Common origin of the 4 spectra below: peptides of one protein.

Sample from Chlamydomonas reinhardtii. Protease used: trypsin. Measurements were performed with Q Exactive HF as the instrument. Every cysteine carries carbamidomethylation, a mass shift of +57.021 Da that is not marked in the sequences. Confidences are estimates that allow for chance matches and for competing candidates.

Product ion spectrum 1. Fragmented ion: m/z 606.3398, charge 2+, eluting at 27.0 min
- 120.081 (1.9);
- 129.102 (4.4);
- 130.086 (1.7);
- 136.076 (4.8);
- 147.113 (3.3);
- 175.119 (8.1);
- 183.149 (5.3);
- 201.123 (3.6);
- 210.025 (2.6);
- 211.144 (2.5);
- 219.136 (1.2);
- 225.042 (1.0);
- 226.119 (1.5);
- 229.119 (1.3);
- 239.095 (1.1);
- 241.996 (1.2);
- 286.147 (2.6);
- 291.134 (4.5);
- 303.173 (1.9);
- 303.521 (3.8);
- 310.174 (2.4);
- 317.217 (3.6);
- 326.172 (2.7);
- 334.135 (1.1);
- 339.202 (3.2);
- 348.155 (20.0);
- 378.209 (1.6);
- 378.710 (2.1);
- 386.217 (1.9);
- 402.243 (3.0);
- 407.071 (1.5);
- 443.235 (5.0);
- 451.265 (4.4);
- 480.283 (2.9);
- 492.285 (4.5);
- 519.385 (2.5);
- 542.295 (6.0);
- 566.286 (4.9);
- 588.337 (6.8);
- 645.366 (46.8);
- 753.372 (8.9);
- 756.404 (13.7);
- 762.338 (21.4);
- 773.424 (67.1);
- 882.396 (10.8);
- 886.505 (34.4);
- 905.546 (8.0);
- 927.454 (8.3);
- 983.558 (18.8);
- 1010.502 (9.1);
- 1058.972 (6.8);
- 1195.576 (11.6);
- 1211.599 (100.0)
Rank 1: DLPLQGSVVQR
Assignment confidence: very high
Fragment ions: y7 (773.424), y6 (645.366), y8 (886.505), y9 (983.558), y7-NH3 (756.404), y1 (175.119), y5 (588.337), int(LP-CO) (183.149), y9(2+) (492.285), a2 (201.123), int(PLQ) (339.202), y3 (402.243), b3 (326.172), y2-NH3 (286.147), int(LP) (211.144), y7-NH3(2+) (378.710), y2 (303.173), y7-H2O(2+) (378.209), b2 (229.119)

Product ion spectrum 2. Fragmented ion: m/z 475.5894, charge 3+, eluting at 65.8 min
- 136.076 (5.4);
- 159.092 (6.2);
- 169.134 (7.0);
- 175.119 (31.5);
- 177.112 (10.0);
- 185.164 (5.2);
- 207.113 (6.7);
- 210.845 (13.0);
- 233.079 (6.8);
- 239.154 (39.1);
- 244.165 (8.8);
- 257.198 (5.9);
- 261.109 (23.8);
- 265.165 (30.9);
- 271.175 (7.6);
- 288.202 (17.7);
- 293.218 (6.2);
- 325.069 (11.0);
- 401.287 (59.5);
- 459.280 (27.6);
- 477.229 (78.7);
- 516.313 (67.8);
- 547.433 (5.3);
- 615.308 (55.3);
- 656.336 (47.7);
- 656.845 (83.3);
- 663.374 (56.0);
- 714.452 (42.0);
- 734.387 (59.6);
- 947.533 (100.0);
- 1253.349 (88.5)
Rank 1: ISREEFFDLLR
Assignment confidence: very high
Fragment ions: y4 (516.313), y3 (401.287), b5 (615.308), y10(2+) (656.336), y1 (175.119), y2 (288.202), y2-NH3 (271.175)

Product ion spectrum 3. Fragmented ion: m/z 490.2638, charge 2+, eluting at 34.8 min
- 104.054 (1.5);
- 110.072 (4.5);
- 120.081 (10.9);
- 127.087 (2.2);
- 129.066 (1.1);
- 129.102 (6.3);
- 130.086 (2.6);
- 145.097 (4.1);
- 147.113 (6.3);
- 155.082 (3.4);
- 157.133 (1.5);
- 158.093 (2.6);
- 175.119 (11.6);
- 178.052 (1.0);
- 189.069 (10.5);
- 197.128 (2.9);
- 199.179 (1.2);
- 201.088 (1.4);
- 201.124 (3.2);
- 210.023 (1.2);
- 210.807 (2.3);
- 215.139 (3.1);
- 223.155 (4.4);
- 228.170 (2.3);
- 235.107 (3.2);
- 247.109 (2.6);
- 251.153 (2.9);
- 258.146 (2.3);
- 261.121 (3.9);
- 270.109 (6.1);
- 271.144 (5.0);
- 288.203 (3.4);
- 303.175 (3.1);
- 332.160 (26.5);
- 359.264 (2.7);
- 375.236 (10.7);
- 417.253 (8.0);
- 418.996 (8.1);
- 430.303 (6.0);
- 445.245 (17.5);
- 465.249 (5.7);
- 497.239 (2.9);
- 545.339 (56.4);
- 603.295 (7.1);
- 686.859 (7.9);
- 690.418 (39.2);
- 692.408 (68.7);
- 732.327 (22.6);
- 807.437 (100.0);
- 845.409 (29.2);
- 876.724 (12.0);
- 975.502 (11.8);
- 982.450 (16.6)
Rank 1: ATDFGLSIR
Assignment confidence: very high
Fragment ions: y7 (807.437), y6 (692.408), y5 (545.339), y1 (175.119), imm F (120.081), y3 (375.236), b3-H2O (270.109), a2 (145.097), y2 (288.203), b2-H2O (155.082), int(LS) (201.124), y1-NH3 (158.093), int(GLS) (258.146)

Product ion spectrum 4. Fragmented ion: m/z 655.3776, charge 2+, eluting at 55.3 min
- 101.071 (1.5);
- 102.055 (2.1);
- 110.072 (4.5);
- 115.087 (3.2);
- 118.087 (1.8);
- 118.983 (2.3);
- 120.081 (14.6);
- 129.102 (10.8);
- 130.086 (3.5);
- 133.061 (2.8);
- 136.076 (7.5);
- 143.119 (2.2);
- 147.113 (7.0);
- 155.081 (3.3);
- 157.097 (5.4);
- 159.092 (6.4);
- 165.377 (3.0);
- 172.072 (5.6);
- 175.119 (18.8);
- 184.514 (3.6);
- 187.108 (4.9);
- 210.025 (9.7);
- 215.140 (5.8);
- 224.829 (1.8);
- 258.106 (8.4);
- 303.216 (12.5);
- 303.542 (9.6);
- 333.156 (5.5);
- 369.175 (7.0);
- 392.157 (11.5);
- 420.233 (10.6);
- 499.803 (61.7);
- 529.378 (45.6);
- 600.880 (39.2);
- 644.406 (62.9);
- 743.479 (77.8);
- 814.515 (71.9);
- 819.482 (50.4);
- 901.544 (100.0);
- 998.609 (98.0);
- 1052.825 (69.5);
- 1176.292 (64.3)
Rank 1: (pyro)-QLSPSAVDLLKR
Assignment confidence: very high
Fragment ions: y8 (901.544), y9 (998.609), y6 (743.479), y7 (814.515), y5 (644.406), y9(2+) (499.803), y4 (529.378), y1 (175.119), y2 (303.216), imm Q (101.071)

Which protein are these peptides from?
Uncharacterized protein (CHLRE_08g382800v5, A0A2K3DI58).

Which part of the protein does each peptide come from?
ATDFGLSIR (277-285), QLSPSAVDLLKR (365-376), DLPLQGSVVQR (405-415), ISREEFFDLLR (628-638).

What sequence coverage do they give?
43 of its 686 residues (6%).